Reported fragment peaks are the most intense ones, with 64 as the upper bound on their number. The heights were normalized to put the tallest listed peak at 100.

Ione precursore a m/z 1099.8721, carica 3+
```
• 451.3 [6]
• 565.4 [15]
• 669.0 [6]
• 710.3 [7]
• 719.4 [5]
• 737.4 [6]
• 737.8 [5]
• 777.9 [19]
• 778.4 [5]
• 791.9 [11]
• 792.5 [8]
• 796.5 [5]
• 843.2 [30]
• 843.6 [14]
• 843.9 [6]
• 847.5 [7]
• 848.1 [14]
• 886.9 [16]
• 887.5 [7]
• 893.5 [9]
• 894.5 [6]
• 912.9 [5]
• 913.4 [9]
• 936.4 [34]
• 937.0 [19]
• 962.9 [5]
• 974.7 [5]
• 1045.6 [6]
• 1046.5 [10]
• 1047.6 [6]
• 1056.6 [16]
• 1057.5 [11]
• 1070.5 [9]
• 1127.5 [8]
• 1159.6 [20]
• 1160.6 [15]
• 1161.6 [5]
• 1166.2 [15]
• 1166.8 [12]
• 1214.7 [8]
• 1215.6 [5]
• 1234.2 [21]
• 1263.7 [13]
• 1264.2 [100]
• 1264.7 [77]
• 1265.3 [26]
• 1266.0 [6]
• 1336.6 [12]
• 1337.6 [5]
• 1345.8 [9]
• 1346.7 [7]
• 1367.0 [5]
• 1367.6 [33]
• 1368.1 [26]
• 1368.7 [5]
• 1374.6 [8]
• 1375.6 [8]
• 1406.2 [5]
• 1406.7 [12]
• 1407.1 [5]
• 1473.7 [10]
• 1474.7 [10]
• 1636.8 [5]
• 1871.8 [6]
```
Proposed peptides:
1) [TMTpro]-YTNLSYIGEGAYGMVC[Carbamidomethyl]SAYDNVNK[TMTpro] (0.90)
Bond coverage: 13 of 23
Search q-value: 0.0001
Taxon: Homo sapiens
Observed mass: 3296.594 Da
Peak identities:
y1	451.3
y2	565.4
b4	796.5
b13^2	847.5
y5	893.5
y5 isotope	894.5
b6	1046.5
b6 isotope	1047.6
y6	1056.6
y6 isotope	1057.5
y7	1127.5
b7	1159.6
b7 isotope	1160.6
y8	1214.7
y8 isotope	1215.6
b9	1345.8
b9 isotope	1346.7
b22^2	1367.6
y9	1374.6
y9 isotope	1375.6
y23-18^2	1406.7
y10 or b11	1473.7
b12	1636.8

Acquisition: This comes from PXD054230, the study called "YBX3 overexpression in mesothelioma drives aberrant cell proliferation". The sample derives from Homo sapiens. Sample conditions: material: cultured cells; mixed conditions: mesothelioma patient-derived cell lines 7T, 8T, 13T and healthy primary control cells. Digest: trypsin. Fragmentation was carried out by CID, with Orbitrap Fusion Lumos as the instrument. Fragments were measured at unit resolution, so match them within 0.5 m/z.